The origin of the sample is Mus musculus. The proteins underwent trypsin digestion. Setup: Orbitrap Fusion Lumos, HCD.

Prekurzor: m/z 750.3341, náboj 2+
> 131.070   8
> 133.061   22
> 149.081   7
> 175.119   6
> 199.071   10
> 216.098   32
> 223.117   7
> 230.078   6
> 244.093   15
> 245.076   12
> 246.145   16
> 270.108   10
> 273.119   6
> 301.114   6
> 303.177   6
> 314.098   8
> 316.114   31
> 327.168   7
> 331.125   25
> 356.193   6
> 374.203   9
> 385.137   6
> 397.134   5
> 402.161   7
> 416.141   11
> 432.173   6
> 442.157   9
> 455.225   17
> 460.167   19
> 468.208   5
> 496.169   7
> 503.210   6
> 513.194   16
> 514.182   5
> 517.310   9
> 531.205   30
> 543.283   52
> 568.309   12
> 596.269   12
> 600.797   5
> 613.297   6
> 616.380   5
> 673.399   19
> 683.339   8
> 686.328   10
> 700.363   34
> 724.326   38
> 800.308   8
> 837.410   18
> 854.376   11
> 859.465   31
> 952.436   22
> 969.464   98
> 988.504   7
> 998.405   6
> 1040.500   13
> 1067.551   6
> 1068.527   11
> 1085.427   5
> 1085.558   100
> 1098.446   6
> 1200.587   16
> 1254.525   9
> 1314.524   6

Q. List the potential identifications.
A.
  SQDEAPGDPTQQLN (99%)

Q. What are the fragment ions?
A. 133.06 -> y1, 199.07 -> b2-17, 216.10 -> b2, 244.09 -> int QD, 245.08 -> int DE, 246.15 -> y2, 270.11 -> int PGD, 314.10 -> b3-17, 316.11 -> int DEA, 327.17 -> int PTQ, 331.13 -> b3, 356.19 -> y3-18, 374.20 -> y3, 432.17 -> a4, 442.16 -> b4-18, 455.23 -> int PTQQ, 460.17 -> b4, 468.21 -> int PGDPT, 503.21 -> a5, 513.19 -> b5-18, 514.18 -> b5-17, 531.21 -> b5, 568.31 -> int PTQQL, 596.27 -> int PGDPTQ, 683.34 -> y6-17, 700.36 -> y6, 800.31 -> b8, 952.44 -> y9-17, 969.46 -> y9, 998.41 -> b10, 1040.50 -> y10, 1254.53 -> b12